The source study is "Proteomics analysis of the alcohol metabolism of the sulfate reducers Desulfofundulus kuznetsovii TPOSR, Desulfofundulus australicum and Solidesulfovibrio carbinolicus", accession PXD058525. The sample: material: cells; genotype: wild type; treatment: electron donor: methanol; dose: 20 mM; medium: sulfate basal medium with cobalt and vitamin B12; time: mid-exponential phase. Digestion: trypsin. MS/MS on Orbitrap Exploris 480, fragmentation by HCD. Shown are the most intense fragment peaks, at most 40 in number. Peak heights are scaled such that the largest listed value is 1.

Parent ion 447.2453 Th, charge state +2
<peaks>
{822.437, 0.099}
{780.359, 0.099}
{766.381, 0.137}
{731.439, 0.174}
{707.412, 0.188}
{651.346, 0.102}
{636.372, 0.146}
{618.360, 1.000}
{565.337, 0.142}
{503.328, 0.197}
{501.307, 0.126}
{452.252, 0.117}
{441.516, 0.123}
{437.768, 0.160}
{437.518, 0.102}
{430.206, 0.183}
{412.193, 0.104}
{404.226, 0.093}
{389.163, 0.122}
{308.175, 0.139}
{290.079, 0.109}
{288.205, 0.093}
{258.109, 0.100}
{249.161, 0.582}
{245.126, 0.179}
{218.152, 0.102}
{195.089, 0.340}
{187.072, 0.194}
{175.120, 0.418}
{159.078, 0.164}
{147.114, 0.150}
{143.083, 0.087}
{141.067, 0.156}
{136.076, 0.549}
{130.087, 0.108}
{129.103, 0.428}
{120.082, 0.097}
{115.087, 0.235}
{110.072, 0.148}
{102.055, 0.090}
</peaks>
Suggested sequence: ADAALYAAK
Est. probability: 0.99
Alternatives: none found
PTMs: none
Molecular formula: C40H64N10O13
Precursor error: +11.9 ppm
Cleavages seen: 7 of 8
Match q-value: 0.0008
Source protein: diguanylate cyclase (C3Y92_19790, A0A4P6HV18)
Fragment annotation:
- Y immonium, 136.076
- y1-H2O, 129.103
- b2, 187.072
- y7, 707.412
- a2, 159.078
- y1, 147.114
- y6, 636.372
- y5, 565.337
- y4, 452.252
- y1-NH3, 130.087
- y2, 218.152
- b3, 258.109
- y8, 822.437